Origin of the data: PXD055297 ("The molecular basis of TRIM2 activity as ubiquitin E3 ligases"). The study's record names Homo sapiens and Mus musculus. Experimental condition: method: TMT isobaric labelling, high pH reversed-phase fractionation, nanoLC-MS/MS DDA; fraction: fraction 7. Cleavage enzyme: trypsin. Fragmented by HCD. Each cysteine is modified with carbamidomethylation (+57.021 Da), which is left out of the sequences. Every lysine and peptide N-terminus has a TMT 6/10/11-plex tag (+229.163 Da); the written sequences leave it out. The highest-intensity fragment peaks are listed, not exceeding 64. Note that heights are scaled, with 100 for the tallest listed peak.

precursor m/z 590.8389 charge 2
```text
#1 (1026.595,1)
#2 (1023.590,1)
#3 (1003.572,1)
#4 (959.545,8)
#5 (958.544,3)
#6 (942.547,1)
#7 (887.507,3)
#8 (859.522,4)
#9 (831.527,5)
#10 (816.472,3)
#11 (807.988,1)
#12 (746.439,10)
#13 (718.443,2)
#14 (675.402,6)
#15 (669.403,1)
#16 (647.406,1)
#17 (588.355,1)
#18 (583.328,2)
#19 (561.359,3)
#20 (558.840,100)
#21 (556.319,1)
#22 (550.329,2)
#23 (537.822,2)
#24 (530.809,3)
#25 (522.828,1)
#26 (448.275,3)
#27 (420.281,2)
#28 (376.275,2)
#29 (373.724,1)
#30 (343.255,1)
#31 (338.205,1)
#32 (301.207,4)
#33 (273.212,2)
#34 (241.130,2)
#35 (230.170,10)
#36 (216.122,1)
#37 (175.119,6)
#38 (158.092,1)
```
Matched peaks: y1-NH3 at 158.092; y1 at 175.119; cleaved tag at 230.170; a1 at 273.212; b1 at 301.207; a2 at 420.281; b2 at 448.275; y5-CH4SO at 556.319; precursor-CH4SO++ at 558.840; b3 at 561.359; a4 at 647.406; y6-CH4SO at 669.403; b4 at 675.402; a5 at 718.443; b5 at 746.439; y7-CH4SO at 816.472; a6 at 831.527; b6 at 859.522
Best hit: AFLNAIM(+15.99)R (confident, 99%)
Formula: C50[13C]4H90N13[15N]O13S; Calculated monoisotopic mass: 1179.6637 Da; Error: -0.4 ppm; Explained intensity: 80%; Observed mass: 1179.663 Da